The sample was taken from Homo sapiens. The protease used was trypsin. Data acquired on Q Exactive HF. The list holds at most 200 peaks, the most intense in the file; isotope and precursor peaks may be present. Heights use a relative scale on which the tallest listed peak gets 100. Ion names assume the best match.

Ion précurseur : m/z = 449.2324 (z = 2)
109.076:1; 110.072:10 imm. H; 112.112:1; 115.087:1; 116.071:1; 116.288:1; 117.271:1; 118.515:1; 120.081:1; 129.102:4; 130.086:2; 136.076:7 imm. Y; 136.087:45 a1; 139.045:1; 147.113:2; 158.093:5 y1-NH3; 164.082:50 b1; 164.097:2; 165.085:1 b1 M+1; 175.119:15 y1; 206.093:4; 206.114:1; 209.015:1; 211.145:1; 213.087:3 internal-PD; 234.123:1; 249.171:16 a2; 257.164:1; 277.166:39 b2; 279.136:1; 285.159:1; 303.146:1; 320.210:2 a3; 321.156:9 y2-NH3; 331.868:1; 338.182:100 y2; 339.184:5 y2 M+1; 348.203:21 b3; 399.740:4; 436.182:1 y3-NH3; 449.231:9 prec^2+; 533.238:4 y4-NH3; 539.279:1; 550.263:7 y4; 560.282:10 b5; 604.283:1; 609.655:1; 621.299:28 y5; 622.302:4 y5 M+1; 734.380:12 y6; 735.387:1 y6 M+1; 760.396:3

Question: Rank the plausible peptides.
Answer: [Delta:H(2)C(2)]-HLAPDYR [0.85]; or another sequence or form [0.15]

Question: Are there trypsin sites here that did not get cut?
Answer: Zero.

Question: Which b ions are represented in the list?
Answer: b1, b2, b3 and b5.

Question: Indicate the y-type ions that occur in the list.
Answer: y1, y2, y4, y5 and y6.